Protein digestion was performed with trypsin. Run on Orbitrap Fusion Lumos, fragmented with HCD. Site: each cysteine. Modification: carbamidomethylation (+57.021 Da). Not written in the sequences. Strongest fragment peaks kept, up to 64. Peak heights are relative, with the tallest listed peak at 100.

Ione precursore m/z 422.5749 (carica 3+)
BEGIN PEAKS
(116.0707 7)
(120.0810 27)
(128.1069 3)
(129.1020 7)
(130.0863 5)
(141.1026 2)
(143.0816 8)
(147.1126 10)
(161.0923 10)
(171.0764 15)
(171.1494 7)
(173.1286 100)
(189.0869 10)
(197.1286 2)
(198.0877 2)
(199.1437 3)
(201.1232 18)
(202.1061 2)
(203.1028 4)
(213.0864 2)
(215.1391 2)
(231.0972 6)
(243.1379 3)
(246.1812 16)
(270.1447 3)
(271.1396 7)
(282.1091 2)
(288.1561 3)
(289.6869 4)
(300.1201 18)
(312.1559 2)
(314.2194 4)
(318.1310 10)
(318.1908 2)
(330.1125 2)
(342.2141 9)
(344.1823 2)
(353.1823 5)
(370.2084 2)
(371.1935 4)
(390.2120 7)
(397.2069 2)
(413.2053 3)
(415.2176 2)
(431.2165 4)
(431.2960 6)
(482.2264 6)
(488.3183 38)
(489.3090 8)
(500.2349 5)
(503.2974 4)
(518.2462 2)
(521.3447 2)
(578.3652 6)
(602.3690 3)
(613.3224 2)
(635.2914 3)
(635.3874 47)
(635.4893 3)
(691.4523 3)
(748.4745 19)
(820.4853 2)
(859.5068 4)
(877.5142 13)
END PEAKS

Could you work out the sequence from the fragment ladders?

The precursor ion at m/z 422.5749 carries charge 3+, so its neutral mass is 1264.703 Da.

The y ladder begins at 19.018 (water plus a proton) and is read from the C-terminus:
y1 147.1126: +128.0948 = K
y2 246.1812: +99.0686 = V
y ion 488.3183: +242.1371 = possibly E + L/I, or K + N
y ion 635.3874: +147.0691 = F
y ion 748.4745: +113.0871 = L/I
y ion 877.5142: +129.0397 = E
Between the last y ion and the whole peptide (MH+): 388.20 = an unresolved gap

b fragments, read from the N-terminus, starting with one proton (1.007):
b2 201.1232: +200.1159 = possibly L/I + S, or T + V
b3 288.1561: +87.0329 = S
b5 518.2462: +230.0901 = possibly E + T, or M + V

From b 288.1561, y 877.5142 and the neutral mass: 101.05 = T

From these steps alone: (200.1159 Da)STELF(242.1371 Da)VK. Mass does not tell L from I, so L stands for either.

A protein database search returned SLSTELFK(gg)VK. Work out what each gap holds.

200.1159: SL, 200.116 by calculation
242.1371: K(gg), 242.138 by calculation
Total: 1264.703 Da calculated, 1264.703 Da from the precursor.

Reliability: 99%
Ions assigned: 120.0810 Imm-F, 129.1020 y1-H2O, 130.0863 y1-NH3, 147.1126 y1, 161.0923 internal ST-CO, 171.0764 internal ST-H2O, 173.1286 a2, 189.0869 internal ST, 201.1232 b2, 203.1028 internal TE-CO, 213.0864 internal TE-H2O, 231.0972 internal TE, 246.1812 y2, 270.1447 b3-H2O, 288.1561 b3, 300.1201 internal STE-H2O, 314.2194 internal K(gg)V-CO, 318.1310 internal STE, 342.2141 internal K(gg)V, 344.1823 internal TEL, 371.1935 b4-H2O, 390.2120 internal FK(gg), 431.2165 internal LSTE, 488.3183 y3, 500.2349 b5-H2O, 503.2974 internal LFK(gg), 518.2462 b5, 602.3690 internal LFK(gg)V, 613.3224 b6-H2O, 635.3874 y4, 748.4745 y5, 859.5068 y6-H2O, 877.5142 y6